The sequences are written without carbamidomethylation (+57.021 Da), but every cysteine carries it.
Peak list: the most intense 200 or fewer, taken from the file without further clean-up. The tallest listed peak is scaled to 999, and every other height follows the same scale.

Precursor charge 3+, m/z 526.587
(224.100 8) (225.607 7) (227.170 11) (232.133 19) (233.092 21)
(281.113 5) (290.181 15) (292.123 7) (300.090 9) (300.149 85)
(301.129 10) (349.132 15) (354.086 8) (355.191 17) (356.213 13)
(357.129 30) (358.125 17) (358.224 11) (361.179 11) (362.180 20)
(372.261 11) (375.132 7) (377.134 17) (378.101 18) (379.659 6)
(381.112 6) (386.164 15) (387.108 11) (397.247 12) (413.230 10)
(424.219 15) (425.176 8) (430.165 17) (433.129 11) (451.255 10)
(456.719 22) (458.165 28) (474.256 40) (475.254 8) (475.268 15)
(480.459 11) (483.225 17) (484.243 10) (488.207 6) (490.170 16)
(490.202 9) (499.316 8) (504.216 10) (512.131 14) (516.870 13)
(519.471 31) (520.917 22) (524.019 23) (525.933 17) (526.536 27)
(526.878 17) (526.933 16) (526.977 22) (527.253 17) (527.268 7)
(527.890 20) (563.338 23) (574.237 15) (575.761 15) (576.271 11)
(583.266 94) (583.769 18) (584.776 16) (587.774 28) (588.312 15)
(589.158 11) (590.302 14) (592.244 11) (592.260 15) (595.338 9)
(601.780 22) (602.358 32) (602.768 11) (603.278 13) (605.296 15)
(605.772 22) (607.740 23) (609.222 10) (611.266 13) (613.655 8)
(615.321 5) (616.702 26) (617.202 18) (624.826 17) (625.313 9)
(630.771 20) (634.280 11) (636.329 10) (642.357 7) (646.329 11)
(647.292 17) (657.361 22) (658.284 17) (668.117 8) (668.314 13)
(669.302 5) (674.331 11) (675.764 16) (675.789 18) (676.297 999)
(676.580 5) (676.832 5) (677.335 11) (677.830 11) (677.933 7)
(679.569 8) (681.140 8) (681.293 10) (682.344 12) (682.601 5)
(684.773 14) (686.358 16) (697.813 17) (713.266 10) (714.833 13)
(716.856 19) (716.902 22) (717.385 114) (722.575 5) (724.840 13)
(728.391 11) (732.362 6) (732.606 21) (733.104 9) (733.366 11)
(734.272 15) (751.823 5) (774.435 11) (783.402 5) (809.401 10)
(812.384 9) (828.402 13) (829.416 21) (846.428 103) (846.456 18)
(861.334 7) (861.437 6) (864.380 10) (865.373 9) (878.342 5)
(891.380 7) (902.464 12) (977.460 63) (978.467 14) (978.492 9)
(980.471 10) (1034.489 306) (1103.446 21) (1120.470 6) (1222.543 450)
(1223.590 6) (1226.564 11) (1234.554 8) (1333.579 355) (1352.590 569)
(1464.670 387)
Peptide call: LLEGMGMEDKIEGR
P(correct): 99%
Also possible: none in contention
Explained intensity: 55%
Cleavages seen: 11 of 13
Observed mass: 1576.739 Da
Fragment matches:
227.170: b2
356.213: b3
361.179: y3
375.132: internal EGMG
413.230: b4
474.256: y4
520.917: p-NH3³⁺
583.266: y10²⁺
583.769: y10²⁺ 13C
602.358: y5
602.768: y11-H2O²⁺
676.297: y12²⁺
717.385: y6
828.402: y7-H2O
846.428: y7
977.460: y8
978.467: y8 13C
1034.489: y9
1222.543: y11
1333.579: y12-H2O
1464.670: y13

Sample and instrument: Digestion protease: trypsin.